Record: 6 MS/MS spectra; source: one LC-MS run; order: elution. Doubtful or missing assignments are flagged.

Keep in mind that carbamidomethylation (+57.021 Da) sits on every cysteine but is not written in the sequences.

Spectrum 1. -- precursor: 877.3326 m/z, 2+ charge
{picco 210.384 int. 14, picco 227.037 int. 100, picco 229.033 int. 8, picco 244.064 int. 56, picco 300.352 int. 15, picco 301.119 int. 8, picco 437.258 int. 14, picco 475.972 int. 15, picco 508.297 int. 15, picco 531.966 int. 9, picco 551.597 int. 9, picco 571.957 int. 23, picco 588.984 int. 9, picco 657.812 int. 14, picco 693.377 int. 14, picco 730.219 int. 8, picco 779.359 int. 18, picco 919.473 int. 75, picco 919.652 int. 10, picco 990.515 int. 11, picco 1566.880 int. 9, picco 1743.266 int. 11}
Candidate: NEGS(+79.97)ES(+79.97)APEGQAQQR(+6.02)
Confidence: 0.90
Modifications: phosphorylation on S4, phosphorylation on S6 and a heavy SILAC label on R15
Elemental formula: C55[13C]6H100N22O34P2
Calculated monoisotopic mass: 1752.6449 Da
Bonds covered: 6 of 14
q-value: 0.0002
Source protein: Y-box-binding protein 1 (YBX1, P67809)
Residues whose order the peaks leave open: N1-G3, S4-S6, P8-E9, G10-Q11, Q13-R15
What each peak is:
{picco 210.384 int. 14 none, picco 227.037 int. 100 none, picco 229.033 int. 8 none, picco 244.064 int. 56 none, picco 300.352 int. 15 none, picco 301.119 int. 8 b3, picco 437.258 int. 14 y3, picco 475.972 int. 15 none, picco 508.297 int. 15 y4, picco 531.966 int. 9 none, picco 551.597 int. 9 none, picco 571.957 int. 23 none, picco 588.984 int. 9 none, picco 657.812 int. 14 none, picco 693.377 int. 14 y6, picco 730.219 int. 8 none, picco 779.359 int. 18 none, picco 919.473 int. 75 y8, picco 919.652 int. 10 none, picco 990.515 int. 11 y9, picco 1566.880 int. 9 none, picco 1743.266 int. 11 none}

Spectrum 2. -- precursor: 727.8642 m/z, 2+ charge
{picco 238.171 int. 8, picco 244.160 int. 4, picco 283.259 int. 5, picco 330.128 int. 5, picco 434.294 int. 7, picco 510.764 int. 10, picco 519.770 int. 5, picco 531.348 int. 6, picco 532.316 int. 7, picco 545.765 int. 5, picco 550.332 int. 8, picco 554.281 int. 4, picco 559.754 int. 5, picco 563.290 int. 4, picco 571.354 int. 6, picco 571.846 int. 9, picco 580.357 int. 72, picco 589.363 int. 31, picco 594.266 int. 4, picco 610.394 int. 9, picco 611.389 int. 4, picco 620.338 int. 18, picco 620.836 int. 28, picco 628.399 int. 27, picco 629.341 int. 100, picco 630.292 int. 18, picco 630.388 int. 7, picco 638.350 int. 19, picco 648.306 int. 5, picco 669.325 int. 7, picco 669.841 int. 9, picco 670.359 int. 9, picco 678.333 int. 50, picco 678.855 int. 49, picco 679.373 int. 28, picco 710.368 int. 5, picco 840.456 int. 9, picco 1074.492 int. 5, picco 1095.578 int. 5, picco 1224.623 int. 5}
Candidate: K(+4.03)ESVS(+79.97)PEDSEK(+4.03)K(+4.03)
Confidence: 0.55
Lower-ranked matches: K(+4.03)ES(+79.97)VSPEDSEK(+4.03)K(+4.03) - 0.30
The doubt is over which residue is modified.
Source protein: Replication factor C subunit 1 (RFC1, P35251)
What each peak is, assuming the first:
{picco 238.171 int. 8 none, picco 244.160 int. 4 b2-H2O, picco 283.259 int. 5 y2, picco 330.128 int. 5 none, picco 434.294 int. 7 none, picco 510.764 int. 10 none, picco 519.770 int. 5 none, picco 531.348 int. 6 none, picco 532.316 int. 7 none, picco 545.765 int. 5 none, picco 550.332 int. 8 none, picco 554.281 int. 4 none, picco 559.754 int. 5 none, picco 563.290 int. 4 none, picco 571.354 int. 6 none, picco 571.846 int. 9 none, picco 580.357 int. 72 none, picco 589.363 int. 31 none, picco 594.266 int. 4 none, picco 610.394 int. 9 none, picco 611.389 int. 4 none, picco 620.338 int. 18 none, picco 620.836 int. 28 none, picco 628.399 int. 27 none, picco 629.341 int. 100 none, picco 630.292 int. 18 none, picco 630.388 int. 7 none, picco 638.350 int. 19 none, picco 648.306 int. 5 none, picco 669.325 int. 7 none, picco 669.841 int. 9 none, picco 670.359 int. 9 none, picco 678.333 int. 50 none, picco 678.855 int. 49 none, picco 679.373 int. 28 none, picco 710.368 int. 5 none, picco 840.456 int. 9 y7, picco 1074.492 int. 5 b10-H3PO4, picco 1095.578 int. 5 y10-H3PO4, picco 1224.623 int. 5 y11-H3PO4}

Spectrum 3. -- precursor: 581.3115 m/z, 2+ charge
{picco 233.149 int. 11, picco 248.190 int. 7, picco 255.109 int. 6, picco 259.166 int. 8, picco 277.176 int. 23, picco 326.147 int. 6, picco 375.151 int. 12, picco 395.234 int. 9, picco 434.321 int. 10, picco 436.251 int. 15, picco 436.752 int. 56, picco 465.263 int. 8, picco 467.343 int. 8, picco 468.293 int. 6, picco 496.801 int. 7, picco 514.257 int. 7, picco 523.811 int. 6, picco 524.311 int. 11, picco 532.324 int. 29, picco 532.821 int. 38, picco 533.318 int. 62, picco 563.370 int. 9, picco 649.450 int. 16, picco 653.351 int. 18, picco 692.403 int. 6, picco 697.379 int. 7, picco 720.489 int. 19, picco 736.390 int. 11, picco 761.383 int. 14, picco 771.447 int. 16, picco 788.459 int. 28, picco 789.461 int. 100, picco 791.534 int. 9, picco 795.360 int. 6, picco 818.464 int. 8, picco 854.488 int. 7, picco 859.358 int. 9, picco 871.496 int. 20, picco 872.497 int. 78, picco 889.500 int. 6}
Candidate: AGGSAALS(+79.97)PSK(+4.03)K(+4.03)
Confidence: 0.98
Modifications: phosphorylation on S8, a SILAC label on K11 and a SILAC label on K12
Elemental formula: C45H73[2H]8N14O19P
Calculated monoisotopic mass: 1160.6042 Da
Bonds covered: 3 of 11
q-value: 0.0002
Source protein: Histone H1.10 (H1-10, Q92522)
Residues whose order the peaks leave open: A1-S4, A6-S8, P9-K12
What each peak is:
{picco 233.149 int. 11 none, picco 248.190 int. 7 none, picco 255.109 int. 6 b4-H2O, picco 259.166 int. 8 none, picco 277.176 int. 23 none, picco 326.147 int. 6 b5-H2O, picco 375.151 int. 12 none, picco 395.234 int. 9 none, picco 434.321 int. 10 none, picco 436.251 int. 15 y8-H2O++, picco 436.752 int. 56 none, picco 465.263 int. 8 none, picco 467.343 int. 8 y4, picco 468.293 int. 6 y10-H3PO4++, picco 496.801 int. 7 y11-H3PO4++, picco 514.257 int. 7 none, picco 523.811 int. 6 none, picco 524.311 int. 11 none, picco 532.324 int. 29 precursor-H3PO4++, picco 532.821 int. 38 precursor-H3PO4++ iso1, picco 533.318 int. 62 none, picco 563.370 int. 9 none, picco 649.450 int. 16 y6-H3PO4, picco 653.351 int. 18 none, picco 692.403 int. 6 none, picco 697.379 int. 7 none, picco 720.489 int. 19 y7-H3PO4, picco 736.390 int. 11 none, picco 761.383 int. 14 none, picco 771.447 int. 16 none, picco 788.459 int. 28 none, picco 789.461 int. 100 none, picco 791.534 int. 9 y8-H3PO4, picco 795.360 int. 6 none, picco 818.464 int. 8 y7, picco 854.488 int. 7 none, picco 859.358 int. 9 none, picco 871.496 int. 20 y8-H2O, picco 872.497 int. 78 none, picco 889.500 int. 6 y8}

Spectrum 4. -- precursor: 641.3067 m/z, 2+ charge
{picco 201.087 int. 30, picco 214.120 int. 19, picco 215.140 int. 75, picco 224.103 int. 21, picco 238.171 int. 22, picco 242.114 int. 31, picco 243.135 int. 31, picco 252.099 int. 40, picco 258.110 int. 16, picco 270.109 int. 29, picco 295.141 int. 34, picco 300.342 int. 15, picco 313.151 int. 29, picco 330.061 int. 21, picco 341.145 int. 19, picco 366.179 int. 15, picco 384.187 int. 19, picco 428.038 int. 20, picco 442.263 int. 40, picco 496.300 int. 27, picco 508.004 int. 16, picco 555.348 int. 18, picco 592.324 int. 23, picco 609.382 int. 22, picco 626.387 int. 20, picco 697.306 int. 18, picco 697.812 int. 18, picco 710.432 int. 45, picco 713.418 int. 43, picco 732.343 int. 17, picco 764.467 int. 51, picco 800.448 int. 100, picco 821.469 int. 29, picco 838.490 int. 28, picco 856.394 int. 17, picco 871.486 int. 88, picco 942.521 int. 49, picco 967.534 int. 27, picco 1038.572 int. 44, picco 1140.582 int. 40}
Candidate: AS(+79.97)TAASSALGFSK(+4.03)
Confidence: 0.85
Lower-ranked matches: AST(+79.97)AASSALGFSK(+4.03) - 0.15
The doubt is over which residue is modified.
Modifications: phosphorylation on S2 and a SILAC label on K13
Elemental formula: C51H81[2H]4N14O22P
Calculated monoisotopic mass: 1280.5952 Da
Bonds covered: 8 of 12
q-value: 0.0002
Source protein: Histone-lysine N-methyltransferase NSD2 (NSD2, O96028)
Residues whose order the peaks leave open: A1-T3, G10-F11, S12-K13
What each peak is, assuming the first:
{picco 201.087 int. 30 none, picco 214.120 int. 19 none, picco 215.140 int. 75 none, picco 224.103 int. 21 none, picco 238.171 int. 22 y2, picco 242.114 int. 31 b3-H3PO4, picco 243.135 int. 31 none, picco 252.099 int. 40 none, picco 258.110 int. 16 none, picco 270.109 int. 29 none, picco 295.141 int. 34 none, picco 300.342 int. 15 none, picco 313.151 int. 29 b4-H3PO4, picco 330.061 int. 21 none, picco 341.145 int. 19 none, picco 366.179 int. 15 none, picco 384.187 int. 19 b5-H3PO4, picco 428.038 int. 20 none, picco 442.263 int. 40 y4, picco 496.300 int. 27 none, picco 508.004 int. 16 none, picco 555.348 int. 18 y5, picco 592.324 int. 23 precursor-H3PO4++, picco 609.382 int. 22 none, picco 626.387 int. 20 y6, picco 697.306 int. 18 none, picco 697.812 int. 18 none, picco 710.432 int. 45 none, picco 713.418 int. 43 y7, picco 732.343 int. 17 none, picco 764.467 int. 51 none, picco 800.448 int. 100 y8, picco 821.469 int. 29 none, picco 838.490 int. 28 none, picco 856.394 int. 17 none, picco 871.486 int. 88 y9, picco 942.521 int. 49 y10, picco 967.534 int. 27 none, picco 1038.572 int. 44 none, picco 1140.582 int. 40 none}

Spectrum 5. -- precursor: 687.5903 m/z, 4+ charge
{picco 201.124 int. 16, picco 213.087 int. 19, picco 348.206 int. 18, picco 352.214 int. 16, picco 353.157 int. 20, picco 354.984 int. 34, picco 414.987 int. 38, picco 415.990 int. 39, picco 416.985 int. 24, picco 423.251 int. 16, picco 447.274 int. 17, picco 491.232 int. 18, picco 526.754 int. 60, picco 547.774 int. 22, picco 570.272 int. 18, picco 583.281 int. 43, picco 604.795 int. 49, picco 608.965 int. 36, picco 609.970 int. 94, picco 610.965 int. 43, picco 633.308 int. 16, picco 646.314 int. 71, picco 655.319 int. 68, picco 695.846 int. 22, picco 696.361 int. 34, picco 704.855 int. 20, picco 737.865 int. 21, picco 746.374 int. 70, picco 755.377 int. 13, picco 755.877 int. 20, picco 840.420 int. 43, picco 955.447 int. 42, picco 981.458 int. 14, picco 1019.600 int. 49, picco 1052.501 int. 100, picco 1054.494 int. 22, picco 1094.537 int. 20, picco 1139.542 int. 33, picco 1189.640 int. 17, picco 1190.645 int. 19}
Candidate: TNHIGHTGYLNTVTVSPDGSLCASGGK(+4.03)
Confidence: 0.99
Modifications: a SILAC label on K27
Elemental formula: C115H179[2H]4N35O41S
Calculated monoisotopic mass: 2746.3282 Da
Bonds covered: 15 of 26
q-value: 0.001
Source protein: Small ribosomal subunit protein RACK1 (RACK1, P63244)
Residues whose order the peaks leave open: T1-H3, I4-Y9, G19-S20, S24-K27
What each peak is:
{picco 201.124 int. 16 internal-TV, picco 213.087 int. 19 internal-PD, picco 348.206 int. 18 none, picco 352.214 int. 16 y4, picco 353.157 int. 20 b3, picco 354.984 int. 34 none, picco 414.987 int. 38 none, picco 415.990 int. 39 none, picco 416.985 int. 24 none, picco 423.251 int. 16 y5, picco 447.274 int. 17 none, picco 491.232 int. 18 b9++, picco 526.754 int. 60 y11++, picco 547.774 int. 22 b10++, picco 570.272 int. 18 y12++, picco 583.281 int. 43 y6, picco 604.795 int. 49 b11++, picco 608.965 int. 36 none, picco 609.970 int. 94 none, picco 610.965 int. 43 none, picco 633.308 int. 16 none, picco 646.314 int. 71 b12-H2O++, picco 655.319 int. 68 b12++, picco 695.846 int. 22 b13-H2O++, picco 696.361 int. 34 y7, picco 704.855 int. 20 b13++, picco 737.865 int. 21 none, picco 746.374 int. 70 b14-H2O++, picco 755.377 int. 13 b14++, picco 755.877 int. 20 b14++ iso1, picco 840.420 int. 43 y9, picco 955.447 int. 42 y10, picco 981.458 int. 14 b9, picco 1019.600 int. 49 none, picco 1052.501 int. 100 y11, picco 1054.494 int. 22 none, picco 1094.537 int. 20 b10, picco 1139.542 int. 33 y12, picco 1189.640 int. 17 none, picco 1190.645 int. 19 none}

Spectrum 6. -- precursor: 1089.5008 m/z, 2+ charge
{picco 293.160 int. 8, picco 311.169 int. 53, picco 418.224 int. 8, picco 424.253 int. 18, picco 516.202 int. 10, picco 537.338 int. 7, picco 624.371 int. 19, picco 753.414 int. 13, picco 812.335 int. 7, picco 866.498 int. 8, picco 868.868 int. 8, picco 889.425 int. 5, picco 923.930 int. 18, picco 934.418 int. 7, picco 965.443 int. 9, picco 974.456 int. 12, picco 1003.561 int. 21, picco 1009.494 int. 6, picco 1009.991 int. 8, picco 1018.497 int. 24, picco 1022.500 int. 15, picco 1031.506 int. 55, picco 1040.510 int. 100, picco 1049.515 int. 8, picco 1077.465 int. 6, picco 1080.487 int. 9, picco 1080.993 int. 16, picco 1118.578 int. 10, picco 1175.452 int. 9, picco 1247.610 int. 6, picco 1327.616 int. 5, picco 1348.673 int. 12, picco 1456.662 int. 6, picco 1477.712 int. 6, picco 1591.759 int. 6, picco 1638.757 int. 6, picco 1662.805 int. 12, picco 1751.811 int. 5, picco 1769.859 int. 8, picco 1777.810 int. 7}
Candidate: K(+4.03)TS(+79.97)DANETEDHLESLICK(+4.03)
Confidence: 0.85
Lower-ranked matches: K(+4.03)T(+79.97)SDANETEDHLESLICK(+4.03) - 0.15
The doubt is over which residue is modified.
Modifications: a SILAC label on K1, phosphorylation on S3 and a SILAC label on K18
Elemental formula: C85H133[2H]8N24O38PS
Calculated monoisotopic mass: 2176.9799 Da
Bonds covered: 13 of 17
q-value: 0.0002
Source protein: Nuclear cap-binding protein subunit 1 (NCBP1, Q09161)
Residues whose order the peaks leave open: K1-S3, T8-E9, C17-K18
What each peak is, assuming the first:
{picco 293.160 int. 8 y2-H2O, picco 311.169 int. 53 y2, picco 418.224 int. 8 b4-H3PO4, picco 424.253 int. 18 y3, picco 516.202 int. 10 b4, picco 537.338 int. 7 y4, picco 624.371 int. 19 y5, picco 753.414 int. 13 y6, picco 812.335 int. 7 b14-H2O++, picco 866.498 int. 8 y7, picco 868.868 int. 8 b15-H2O++, picco 889.425 int. 5 y15++, picco 923.930 int. 18 y16-H3PO4++, picco 934.418 int. 7 b16++, picco 965.443 int. 9 b17-H3PO4++, picco 974.456 int. 12 y17-H3PO4++, picco 1003.561 int. 21 y8, picco 1009.494 int. 6 none, picco 1009.991 int. 8 none, picco 1018.497 int. 24 none, picco 1022.500 int. 15 none, picco 1031.506 int. 55 none, picco 1040.510 int. 100 precursor-H3PO4++, picco 1049.515 int. 8 none, picco 1077.465 int. 6 b10-H3PO4, picco 1080.487 int. 9 precursor-H2O++, picco 1080.993 int. 16 precursor-NH3++, picco 1118.578 int. 10 y9, picco 1175.452 int. 9 b10, picco 1247.610 int. 6 none, picco 1327.616 int. 5 b12-H3PO4, picco 1348.673 int. 12 y11, picco 1456.662 int. 6 b13-H3PO4, picco 1477.712 int. 6 y12, picco 1591.759 int. 6 y13, picco 1638.757 int. 6 none, picco 1662.805 int. 12 y14, picco 1751.811 int. 5 none, picco 1769.859 int. 8 b16-H3PO4, picco 1777.810 int. 7 y15}

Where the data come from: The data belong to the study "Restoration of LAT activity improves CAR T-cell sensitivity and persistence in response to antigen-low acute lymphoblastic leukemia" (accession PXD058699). The sample originates from Homo sapiens. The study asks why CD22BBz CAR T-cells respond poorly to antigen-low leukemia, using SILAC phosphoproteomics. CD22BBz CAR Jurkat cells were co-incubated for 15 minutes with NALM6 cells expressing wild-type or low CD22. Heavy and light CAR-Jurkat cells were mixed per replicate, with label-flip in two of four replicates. Conditions of this sample: strain: Jurkat (CD22BBz CAR clone) co-incubated with NALM6; material: cells; time: 15 min co-incubation; extract: phosphopeptides (TiO2 and Fe-NTA enrichment); fraction: high pH fraction 11. Enzyme used for proteolysis: trypsin. Acquisition: HCD on Q Exactive HF-X.